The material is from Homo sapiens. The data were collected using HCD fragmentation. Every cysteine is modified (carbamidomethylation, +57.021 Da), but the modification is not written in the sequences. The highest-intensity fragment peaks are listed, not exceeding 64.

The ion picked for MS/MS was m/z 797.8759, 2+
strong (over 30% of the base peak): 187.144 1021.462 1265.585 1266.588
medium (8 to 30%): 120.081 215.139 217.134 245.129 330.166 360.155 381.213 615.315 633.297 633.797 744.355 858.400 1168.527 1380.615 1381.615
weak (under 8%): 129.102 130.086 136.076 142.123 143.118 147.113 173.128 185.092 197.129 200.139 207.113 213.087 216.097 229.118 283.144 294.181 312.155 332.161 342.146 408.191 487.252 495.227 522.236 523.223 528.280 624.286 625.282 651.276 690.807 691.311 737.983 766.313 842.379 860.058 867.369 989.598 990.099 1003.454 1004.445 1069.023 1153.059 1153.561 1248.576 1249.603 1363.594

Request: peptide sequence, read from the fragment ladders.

From precursor m/z 797.8759 and charge 2+, the neutral mass comes to 1593.737 Da.

y ladder as read from the C-terminus, with water plus a proton (19.018) as the base:
y1 147.113: +128.095 = K
y2 294.181: +147.068 = F
y3 381.213: +87.032 = S
y4 528.280: +147.067 = F
y5 615.315: +87.035 = S
y6 744.355: +129.040 = E
y7 858.400: +114.045 = N
y8 1021.462: +163.062 = Y
y9 1168.527: +147.065 = F
y10 1265.585: +97.058 = P
y11 1380.615: +115.030 = D
Beyond the last y ion, up to the whole peptide (MH+): 214.13 = a gap, perhaps L/I + T

We read the b series from the N-terminus, starting from a proton (1.007):
b2 215.139: +214.132 = a gap, perhaps L/I + T
b3 330.166: +115.027 = D

So far the sequence reads <214.132>DPFYNESFSFK, with masses in place of the unread parts.

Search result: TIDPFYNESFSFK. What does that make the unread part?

214.132 Da is TI, whose residues add up to 214.132.
Whole peptide: calculated 1593.735 Da, measured 1593.737.

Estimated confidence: confident
Peak identities: 147.11: y1 | 294.18: y2 | 381.21: y3 | 528.28: y4 | 615.32: y5 | 744.36: y6 | 858.40: y7 | 1021.46: y8 | 1168.53: y9 | 1265.59: y10 | 633.30: y10 2+ | 1380.62: y11 | 690.81: y11 2+ | 215.14: b2 | 330.17: b3 | 129.10: y1-H2O | 130.09: y1-NH3 | 1003.45: y8-H2O | 1004.45: y8-NH3 | 624.29: y10-H2O 2+ | 1363.59: y11-NH3 | 197.13: b2-H2O | 312.16: b3-H2O | 187.14: a2 | 185.09: int(DP-CO) | 213.09: int(DP) | 217.13: int(PF-CO) | 229.12: int(ID) | 245.13: int(PF) | 360.16: int(DPF) | 408.19: int(PFY) | 522.24: int(PFYN) | 523.22: int(DPFY) | 651.28: int(PFYNE) | 120.08: F immonium | 136.08: Y immonium | 633.80: y10 2+ iso1 | 691.31: y11 2+ iso1 | 1266.59: y10 iso1 | 1381.62: y11 iso1